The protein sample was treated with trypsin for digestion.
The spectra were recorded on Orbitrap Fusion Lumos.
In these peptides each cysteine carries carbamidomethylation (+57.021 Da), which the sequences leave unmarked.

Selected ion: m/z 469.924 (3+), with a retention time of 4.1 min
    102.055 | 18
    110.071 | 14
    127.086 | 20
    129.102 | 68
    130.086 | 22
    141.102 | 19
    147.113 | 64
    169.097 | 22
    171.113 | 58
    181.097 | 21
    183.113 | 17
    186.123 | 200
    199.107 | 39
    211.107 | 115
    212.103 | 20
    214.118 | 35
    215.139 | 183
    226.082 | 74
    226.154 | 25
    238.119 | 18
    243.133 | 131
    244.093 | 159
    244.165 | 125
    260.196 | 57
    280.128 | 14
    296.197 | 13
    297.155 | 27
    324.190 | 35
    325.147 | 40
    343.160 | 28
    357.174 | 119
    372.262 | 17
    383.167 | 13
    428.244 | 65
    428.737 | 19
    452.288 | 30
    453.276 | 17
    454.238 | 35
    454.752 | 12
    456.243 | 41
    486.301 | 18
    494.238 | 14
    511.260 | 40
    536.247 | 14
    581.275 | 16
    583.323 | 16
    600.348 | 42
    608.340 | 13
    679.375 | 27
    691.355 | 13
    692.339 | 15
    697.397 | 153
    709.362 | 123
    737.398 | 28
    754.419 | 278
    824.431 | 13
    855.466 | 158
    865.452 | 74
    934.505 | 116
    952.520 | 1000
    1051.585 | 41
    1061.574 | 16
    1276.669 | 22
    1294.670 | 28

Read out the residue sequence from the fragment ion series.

Precursor record: m/z 469.924 | charge 3+ | neutral mass 1406.750 Da.

y series, read from the C-terminus, starting from water plus a proton (19.018):
y1 147.113: +128.095 = K
y2 244.165: +97.052 = P
y3 372.262: +128.097 = K
y4 486.301: +114.039 = N
y5 600.348: +114.047 = N
y6 697.397: +97.049 = P
y7 754.419: +57.022 = G
y8 855.466: +101.047 = T
y9 952.520: +97.054 = P
y10 1051.585: +99.065 = V
y12 1294.670: +243.085 = maybe D + Q, or E + N, or G + W; order not shown
Whole peptide (MH+) minus the last y ion: 113.09 = L/I

b ladder from the N-terminus, baseline proton = 1.007:
b2 243.133: +242.126 = maybe E + L/I, or K + N; order not shown
b3 357.174: +114.041 = N
b4 456.243: +99.069 = V

The complement of y 1294.670 lies 129.04 from b 243.133: E

The peptide matched here is IENVPTGPNNKPK; its mass is calculated as 1406.752 Da. Telling L from I takes more than these masses.

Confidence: confident
Labelled peaks: 147.113 [y1], 244.165 [y2], 372.262 [y3], 486.301 [y4], 600.348 [y5], 697.397 [y6], 754.419 [y7], 855.466 [y8], 952.520 [y9], 1051.585 [y10], 583.323 [y11++], 1294.670 [y12], 243.133 [b2], 357.174 [b3], 456.243 [b4], 129.102 [y1-H2O], 130.086 [y1-NH3], 226.154 [y2-H2O], 737.398 [y7-NH3], 934.505 [y9-H2O], 1276.669 [y12-H2O], 215.139 [a2], 171.113 [int. PT-CO], 181.097 [int. PT-H2O], 186.123 [int. NV-CO], 199.107 [int. PT], 212.103 [int. PN], 214.118 [int. NV], 226.082 [int. EN-H2O], 244.093 [int. EN], 325.147 [int. ENV-H2O], 343.160 [int. ENV], 383.167 [int. GPNN], 454.238 [int. PNNK], 102.055 [imm E]